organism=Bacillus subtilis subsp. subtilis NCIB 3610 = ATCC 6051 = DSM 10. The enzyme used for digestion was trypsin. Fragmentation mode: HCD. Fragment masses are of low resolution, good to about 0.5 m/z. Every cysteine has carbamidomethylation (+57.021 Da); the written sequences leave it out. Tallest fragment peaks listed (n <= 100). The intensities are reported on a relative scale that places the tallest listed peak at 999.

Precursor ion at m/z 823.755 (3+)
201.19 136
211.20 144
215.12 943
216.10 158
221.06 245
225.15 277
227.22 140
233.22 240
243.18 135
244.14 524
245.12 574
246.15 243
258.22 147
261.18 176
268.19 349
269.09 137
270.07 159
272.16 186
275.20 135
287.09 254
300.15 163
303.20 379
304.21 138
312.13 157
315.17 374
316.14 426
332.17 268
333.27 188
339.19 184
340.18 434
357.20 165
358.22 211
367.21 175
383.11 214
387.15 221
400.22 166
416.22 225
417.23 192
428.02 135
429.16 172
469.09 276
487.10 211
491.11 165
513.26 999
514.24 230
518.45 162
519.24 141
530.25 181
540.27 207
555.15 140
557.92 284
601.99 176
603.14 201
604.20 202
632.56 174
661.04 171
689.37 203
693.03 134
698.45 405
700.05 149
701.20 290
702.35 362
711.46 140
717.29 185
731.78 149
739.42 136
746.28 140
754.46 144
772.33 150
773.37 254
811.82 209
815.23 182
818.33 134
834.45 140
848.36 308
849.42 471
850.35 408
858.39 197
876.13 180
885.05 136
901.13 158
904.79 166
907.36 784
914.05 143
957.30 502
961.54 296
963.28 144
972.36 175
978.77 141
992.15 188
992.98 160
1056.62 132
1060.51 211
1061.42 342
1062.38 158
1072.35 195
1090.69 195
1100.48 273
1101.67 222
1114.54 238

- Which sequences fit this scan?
  ELDEAVDGRSEHGLLFGMPIGVK - 99%

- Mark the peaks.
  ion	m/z
y_5	513.26
a_2	215.12
y_17++	907.36
y_16++	849.42
b_13++	698.45
y_3	303.20
y_8	848.36
y_9	961.54
y_7	701.20
b_4-H2O	469.09
y_5 13C	514.24
y_4	416.22
b_3	358.22
b_4	487.10
b_10	1072.35
y_19++	992.15
b_7	772.33
b_16++	885.05
b_2	243.18
y_20++ or y_10-H2O	1056.62

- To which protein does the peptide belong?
  Glutamyl-tRNA(Gln) amidotransferase subunit A (gatA, O06491), residues 57 to 79.

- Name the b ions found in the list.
  b2, b3, b4, b7, b10, b13 and b16.